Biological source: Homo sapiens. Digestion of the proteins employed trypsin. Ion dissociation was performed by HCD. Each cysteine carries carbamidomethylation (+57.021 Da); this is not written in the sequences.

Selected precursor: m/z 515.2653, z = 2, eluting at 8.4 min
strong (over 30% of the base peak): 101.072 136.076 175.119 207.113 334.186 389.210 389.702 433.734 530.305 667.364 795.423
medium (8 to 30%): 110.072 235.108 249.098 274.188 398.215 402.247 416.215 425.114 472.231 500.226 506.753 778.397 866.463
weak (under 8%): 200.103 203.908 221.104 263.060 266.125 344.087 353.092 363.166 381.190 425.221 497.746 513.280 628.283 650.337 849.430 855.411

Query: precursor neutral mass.
Result 1028.516 Da; calc: (m/z − 1.00728) × 2.

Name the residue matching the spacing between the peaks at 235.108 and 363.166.
For a gap of 128.058, the match is glutamine (Q), with residue mass 128.059.

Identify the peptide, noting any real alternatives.
YAQHQQVR (confidence 99%)

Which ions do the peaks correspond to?
m/z 101.072: Q immonium
m/z 110.072: H immonium
m/z 136.076: Y immonium
m/z 175.119: y1+
m/z 200.103: internal AQ
m/z 207.113: a2+
m/z 235.108: b2+
m/z 266.125: internal QH
m/z 274.188: y2+
m/z 334.186: y5++
m/z 363.166: b3+
m/z 389.702: y6-NH3++
m/z 398.215: y6++
m/z 402.247: y3+
m/z 425.221: y7-NH3++
m/z 433.734: y7++
m/z 472.231: a4+
m/z 500.226: b4+
m/z 506.753: p-NH3++
m/z 513.280: y4-NH3+
m/z 530.305: y4+
m/z 628.283: b5+
m/z 650.337: y5-NH3+
m/z 667.364: y5+
m/z 778.397: y6-NH3+
m/z 795.423: y6+
m/z 849.430: y7-NH3+
m/z 855.411: b7+
m/z 866.463: y7+

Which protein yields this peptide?
Small ribosomal subunit protein eS1 (RPS3A, P61247), residues 155 to 162.

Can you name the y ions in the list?
y1, y2, y3, y4, y5, y6 and y7.

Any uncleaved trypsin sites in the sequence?
Zero missed sites.